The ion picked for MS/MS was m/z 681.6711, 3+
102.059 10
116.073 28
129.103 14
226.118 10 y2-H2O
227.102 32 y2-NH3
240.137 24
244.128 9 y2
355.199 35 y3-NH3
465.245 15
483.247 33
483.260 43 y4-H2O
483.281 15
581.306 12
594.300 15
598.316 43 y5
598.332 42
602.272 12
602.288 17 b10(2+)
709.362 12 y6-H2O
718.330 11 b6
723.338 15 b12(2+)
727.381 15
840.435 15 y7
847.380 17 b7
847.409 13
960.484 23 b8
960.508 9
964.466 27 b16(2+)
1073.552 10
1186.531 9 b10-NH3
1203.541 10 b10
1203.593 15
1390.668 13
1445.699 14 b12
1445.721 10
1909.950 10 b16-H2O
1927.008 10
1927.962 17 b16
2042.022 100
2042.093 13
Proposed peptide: VDM(+15.99)KEVELNELEPEKQP
Probability: 0.90
Close rivals: none in contention
Mods: oxidation on M3
Chemical formula: C87H143N21O33S
Observed mass: 2041.991 Da
Order not fixed by the main ion series: V1-V6, N9-E10, L11-E12, P13-K15

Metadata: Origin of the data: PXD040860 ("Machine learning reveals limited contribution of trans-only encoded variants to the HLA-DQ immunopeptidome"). Species sampled: Homo sapiens. Experimental condition: run type: fraction series; strain: IHW09023; material: HLA-homozygous B lymphoblastoid cells; medium: RPMI with 15% fetal bovine serum and sodium pyruvate; extract: HLA-DQ-bound peptides (SPVL3 antibody affinity eluate); fraction: RP-HPLC fraction 21. Peptides analyzed as is, no protease digest. Analysis was carried out on TripleTOF 5600.